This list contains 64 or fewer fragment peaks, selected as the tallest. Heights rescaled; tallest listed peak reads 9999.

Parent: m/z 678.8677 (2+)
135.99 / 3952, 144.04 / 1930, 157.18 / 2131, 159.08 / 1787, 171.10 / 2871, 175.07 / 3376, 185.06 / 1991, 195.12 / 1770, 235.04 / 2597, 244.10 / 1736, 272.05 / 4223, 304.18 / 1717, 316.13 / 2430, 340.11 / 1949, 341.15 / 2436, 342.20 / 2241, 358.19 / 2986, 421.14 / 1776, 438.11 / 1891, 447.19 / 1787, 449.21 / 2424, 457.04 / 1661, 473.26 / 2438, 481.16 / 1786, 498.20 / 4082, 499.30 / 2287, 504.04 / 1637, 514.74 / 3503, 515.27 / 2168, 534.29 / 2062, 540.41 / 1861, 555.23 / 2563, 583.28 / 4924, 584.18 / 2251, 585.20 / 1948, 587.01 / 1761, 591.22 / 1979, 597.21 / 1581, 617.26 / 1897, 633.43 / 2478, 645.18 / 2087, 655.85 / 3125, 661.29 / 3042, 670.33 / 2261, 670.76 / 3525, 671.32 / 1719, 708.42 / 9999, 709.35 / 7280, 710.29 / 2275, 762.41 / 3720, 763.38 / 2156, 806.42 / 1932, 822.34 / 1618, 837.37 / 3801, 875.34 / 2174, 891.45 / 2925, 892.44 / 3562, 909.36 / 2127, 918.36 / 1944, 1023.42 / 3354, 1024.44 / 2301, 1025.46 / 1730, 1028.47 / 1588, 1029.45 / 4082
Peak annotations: {"175.07": "y1", "421.14": "y3", "438.11": "a4", "449.21": "b4-NH3", "514.74": "y8++", "534.29": "y4", "633.43": "y5", "670.76": "precursor-NH3++", "762.41": "y6", "763.38": "y6 iso1", "806.42": "b7-NH3", "891.45": "y7", "918.36": "b8-H2O", "1028.47": "y8"}
Putative peptide: QSLHEEVIFVR
Estimated probability: 0.99
Other contenders: -
Modifications: none
Formula: C61H97N17O18
Monoisotopic mass: 1355.7197 Da
Explained intensity: 21%
Backbone bonds with an ion: 7 of 10
From protein: DNA topoisomerase (ATP-hydrolyzing) (Tery_3961, Q10XN8)
Precursor neutral mass: 1355.721 Da
Order not shown by the fragments: Q1-L3, F9-V10

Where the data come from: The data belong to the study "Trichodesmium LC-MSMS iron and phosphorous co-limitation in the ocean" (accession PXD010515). Organism(s): Trichodesmium erythraeum IMS101. The sample: strain: IMS101. Digested with trypsin. Instrument | Orbitrap Fusion. The fragment scans are low resolution (about ±0.5 m/z).